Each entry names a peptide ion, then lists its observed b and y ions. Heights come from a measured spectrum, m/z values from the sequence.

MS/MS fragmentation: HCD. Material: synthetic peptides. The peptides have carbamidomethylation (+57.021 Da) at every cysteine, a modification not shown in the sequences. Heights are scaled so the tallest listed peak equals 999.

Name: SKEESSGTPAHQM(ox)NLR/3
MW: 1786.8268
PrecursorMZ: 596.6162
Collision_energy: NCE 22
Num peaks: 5
216.134 333 b2
614.299 111 y11^2
657.815 333 y12^2
722.336 333 y13^2
786.857 999 y14^2

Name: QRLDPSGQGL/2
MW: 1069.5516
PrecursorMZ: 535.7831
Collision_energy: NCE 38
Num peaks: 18
132.102 280 y1
189.123 260 y2
285.167 90 b2
305.669 30 b5^2
317.182 20 y3
349.185 20 b6^2
377.696 30 b7^2
398.251 50 b3
441.725 10 b8^2
461.235 20 y5
470.236 20 b9^2
513.278 999 b4
558.288 30 y6
610.331 60 b5
697.363 200 b6
754.384 270 b7
882.443 130 b8
939.464 70 b9

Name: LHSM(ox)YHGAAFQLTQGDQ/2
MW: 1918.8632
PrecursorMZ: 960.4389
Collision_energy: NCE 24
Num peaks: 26
147.076 125 y1
251.150 437 b2
262.103 62 y2
319.125 125 y3
447.183 437 y4
548.231 437 y5
630.285 250 b11^2
648.281 62 b5
661.315 250 y6
686.827 250 b12^2
737.351 187 b13^2
785.340 187 b6
789.374 125 y7
801.380 562 b14^2
829.891 312 b15^2
887.404 999 b16^2
903.897 125 y16^2
913.398 187 b8
936.442 125 y8
984.436 250 b9
1131.504 250 b10
1135.538 62 y11
1259.563 312 b11
1372.647 500 b12
1473.694 250 b13
1669.728 187 y15

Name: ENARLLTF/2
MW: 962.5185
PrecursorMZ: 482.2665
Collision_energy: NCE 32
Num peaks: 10
166.086 999 y1
244.093 50 b2
267.134 579 y2
471.231 140 b4
584.315 250 b5
649.403 70 y5
697.399 529 b6
720.440 260 y6
798.447 250 b7
834.483 80 y7

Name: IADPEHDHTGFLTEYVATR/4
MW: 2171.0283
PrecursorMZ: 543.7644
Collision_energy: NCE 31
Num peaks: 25
175.119 150 y1
185.128 100 b2
223.640 60 y4^2
276.167 140 y2
300.155 120 b3
305.171 60 y5^2
347.204 999 y3
397.208 10 b4
446.272 679 y4
508.725 30 b9^2
526.251 20 b5
537.236 140 b10^2
609.336 609 y5
610.770 410 b11^2
667.312 230 b12^2
717.836 90 b13^2
738.378 220 y6
782.357 270 b14^2
839.426 90 y7
863.889 50 b15^2
915.396 20 b8
1073.465 20 b10
1156.600 10 y10
1220.533 40 b11
1333.617 10 b12

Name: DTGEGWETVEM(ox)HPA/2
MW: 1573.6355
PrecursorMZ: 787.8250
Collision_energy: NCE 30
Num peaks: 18
187.108 290 y2
217.082 390 b2
274.103 180 b3
324.167 420 y3
403.146 190 b4
460.167 210 b5
471.202 270 y4
558.245 90 y9^2
600.245 669 y5
646.247 300 b6
699.313 400 y6
743.301 240 b13^2
775.289 180 b7
800.361 839 y7
929.403 999 y8
1115.483 300 y9
1172.504 629 y10
1358.568 100 y12

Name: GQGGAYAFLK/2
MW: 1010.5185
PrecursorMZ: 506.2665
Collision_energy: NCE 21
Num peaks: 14
147.113 40 y1
186.087 500 b2
243.109 70 b3
260.197 30 y2
300.130 10 b4
371.167 20 b5
407.265 30 y3
477.756 30 y9^2
478.302 50 y4
641.366 100 y5
712.403 40 y6
769.424 110 y7
826.446 999 y8
865.420 10 b9

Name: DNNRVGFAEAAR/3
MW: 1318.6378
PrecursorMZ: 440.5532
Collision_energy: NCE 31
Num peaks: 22
175.119 669 y1
223.622 50 y4^2
230.077 90 b2
246.156 180 y2
250.614 40 b4^2
259.140 90 y5^2
317.193 709 y3
328.659 40 b6^2
332.674 50 y6^2
446.236 909 y4
488.770 100 y9^2
500.221 180 b4
517.273 999 y5
545.791 589 y10^2
599.290 70 b5
602.813 130 y11^2
656.311 400 b6
664.341 240 y6
721.363 220 y7
803.379 270 b7
820.431 70 y8
874.417 100 b8

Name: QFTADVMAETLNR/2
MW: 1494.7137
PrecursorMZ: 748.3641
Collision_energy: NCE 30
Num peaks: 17
175.119 90 y1
276.134 250 b2
289.162 90 y2
377.182 140 b3
402.246 90 y3
448.219 10 b4
503.294 300 y4
563.246 50 b5
632.336 260 y5
662.314 30 b6
703.373 629 y6
834.414 999 y7
933.482 460 y8
1048.509 470 y9
1119.546 350 y10
1220.594 659 y11
1367.662 50 y12

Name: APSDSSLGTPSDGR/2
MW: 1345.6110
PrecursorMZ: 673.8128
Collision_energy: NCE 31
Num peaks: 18
169.097 270 b2
175.119 100 y1
232.140 470 y2
256.129 80 b3
371.156 190 b4
458.188 120 b5
531.252 619 y5
632.300 200 y6
638.294 390 y13^2
658.304 50 b7
689.321 999 y7
715.326 50 b8
802.405 290 y8
889.437 360 y9
976.469 310 y10
1091.496 180 y11
1178.528 480 y12
1275.581 50 y13

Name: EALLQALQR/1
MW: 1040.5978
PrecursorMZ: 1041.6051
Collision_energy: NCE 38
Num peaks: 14
175.119 559 y1
201.087 679 b2
303.178 120 y2
314.171 999 b3
416.262 100 y3
427.255 240 b4
487.299 140 y4
555.314 120 b5
615.357 70 y5
626.351 260 b6
728.441 50 y6
739.435 40 b7
841.525 30 y7
912.562 190 y8

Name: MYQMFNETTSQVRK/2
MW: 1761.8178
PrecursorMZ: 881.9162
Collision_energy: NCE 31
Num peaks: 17
295.111 280 b2
303.214 140 y2
402.282 50 y3
423.170 909 b3
530.341 40 y4
554.210 60 b4
617.373 230 y5
670.835 140 y11^2
718.421 180 y6
734.864 230 y12^2
816.396 70 y13^2
819.468 609 y7
948.511 340 y8
1062.554 819 y9
1209.622 999 y10
1340.663 490 y11
1468.721 160 y12